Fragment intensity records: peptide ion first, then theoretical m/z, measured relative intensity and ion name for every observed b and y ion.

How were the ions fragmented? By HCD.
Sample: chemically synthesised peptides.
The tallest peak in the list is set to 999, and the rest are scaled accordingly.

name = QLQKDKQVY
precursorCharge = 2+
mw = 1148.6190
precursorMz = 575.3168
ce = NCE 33
- 182.081 / 999 y1
- 242.150 / 471 b2
- 281.150 / 874 y2
- 370.208 / 191 b3
- 371.216 / 461 b6++
- 390.716 / 39 y6++
- 409.208 / 211 y3
- 435.246 / 269 b7++
- 454.745 / 47 y7++
- 484.780 / 330 b8++
- 498.303 / 43 b4
- 511.287 / 141 y8++
- 537.303 / 195 y4
- 613.330 / 310 b5
- 652.330 / 243 y5
- 741.425 / 390 b6
- 780.425 / 609 y6
- 869.484 / 217 b7
- 908.484 / 468 y7
- 1021.568 / 71 y8
//

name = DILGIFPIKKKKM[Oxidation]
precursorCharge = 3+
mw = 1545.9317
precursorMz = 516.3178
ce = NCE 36
- 166.053 / 82 y1
- 229.118 / 488 b2
- 294.148 / 71 y2
- 339.720 / 8 y5++
- 342.202 / 34 b3
- 396.262 / 11 y6++
- 399.224 / 27 b4
- 422.243 / 46 y3
- 444.789 / 470 y7++
- 518.323 / 430 y8++
- 550.338 / 58 y4
- 574.865 / 80 y9++
- 603.376 / 859 y10++
- 659.918 / 999 y11++
- 678.433 / 63 y5
- 791.517 / 31 y6
- 888.570 / 265 y7
- 1035.638 / 34 y8
//

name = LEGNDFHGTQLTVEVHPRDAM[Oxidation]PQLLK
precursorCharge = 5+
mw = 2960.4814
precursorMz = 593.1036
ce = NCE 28
- 147.113 / 117 y1
- 187.144 / 24 y3++
- 243.134 / 331 b2
- 260.197 / 35 y2
- 441.240 / 31 y11+++
- 474.262 / 73 y12+++
- 517.277 / 45 y13+++
- 529.225 / 43 b5
- 550.299 / 88 y14+++
- 583.982 / 93 y15+++
- 592.826 / 999 y10++
- 598.392 / 31 y5
- 661.356 / 275 y11++
- 710.890 / 195 y12++
- 762.739 / 58 y20+++
- 775.411 / 442 y13++
- 824.946 / 426 y14++
- 870.374 / 794 b8
- 875.469 / 376 y15++
- 932.011 / 72 y16++
//